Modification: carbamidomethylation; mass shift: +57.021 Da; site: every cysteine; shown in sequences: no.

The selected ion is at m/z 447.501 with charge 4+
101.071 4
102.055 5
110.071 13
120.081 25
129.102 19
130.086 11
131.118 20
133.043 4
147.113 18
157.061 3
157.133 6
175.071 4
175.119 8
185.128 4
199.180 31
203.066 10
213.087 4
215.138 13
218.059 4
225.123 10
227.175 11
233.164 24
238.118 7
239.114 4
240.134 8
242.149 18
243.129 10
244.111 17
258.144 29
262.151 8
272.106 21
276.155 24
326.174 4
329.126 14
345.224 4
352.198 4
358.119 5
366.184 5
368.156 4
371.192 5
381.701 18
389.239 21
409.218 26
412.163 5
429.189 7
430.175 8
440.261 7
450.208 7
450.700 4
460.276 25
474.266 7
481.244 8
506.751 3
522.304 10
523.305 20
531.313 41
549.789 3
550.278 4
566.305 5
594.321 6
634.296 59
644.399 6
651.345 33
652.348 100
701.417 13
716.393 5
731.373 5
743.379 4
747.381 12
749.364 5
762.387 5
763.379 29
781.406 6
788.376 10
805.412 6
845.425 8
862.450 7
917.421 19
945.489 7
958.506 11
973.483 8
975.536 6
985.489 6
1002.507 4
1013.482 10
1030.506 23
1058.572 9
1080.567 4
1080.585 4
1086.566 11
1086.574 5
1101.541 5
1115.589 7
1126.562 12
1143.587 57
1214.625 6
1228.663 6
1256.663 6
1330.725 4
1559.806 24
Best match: LLETHIHNQGLAAIEK, almost certain, 99%
Modifications: none; Calculated monoisotopic mass: 1785.9737 Da; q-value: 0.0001; Observed mass: 1785.975 Da; Residues the ladder does not order: H7-N8
Interpreted peaks:
  101.071 imm. Q
  102.055 imm. E
  110.071 imm. H
  129.102 y1-H2O
  130.086 y1-NH3
  147.113 y1
  199.180 a2
  227.175 b2
  242.149 int(GLA)
  258.144 y2-H2O
  276.155 y2
  352.198 int(THI)
  368.156 int(ETH)
  389.239 y3
  460.276 y4
  531.313 y5
  594.321 b5
  644.399 y6
  701.417 y7
  716.393 y13^2
  958.506 b8
  1058.572 a9
  1080.585 y10
  1086.566 b9
  1115.589 a10
  1126.562 b10-NH3
  1143.587 b10
  1256.663 b11
  1330.725 y12

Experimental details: Proteins were cut into peptides with trypsin. Data were collected on Orbitrap Fusion Lumos.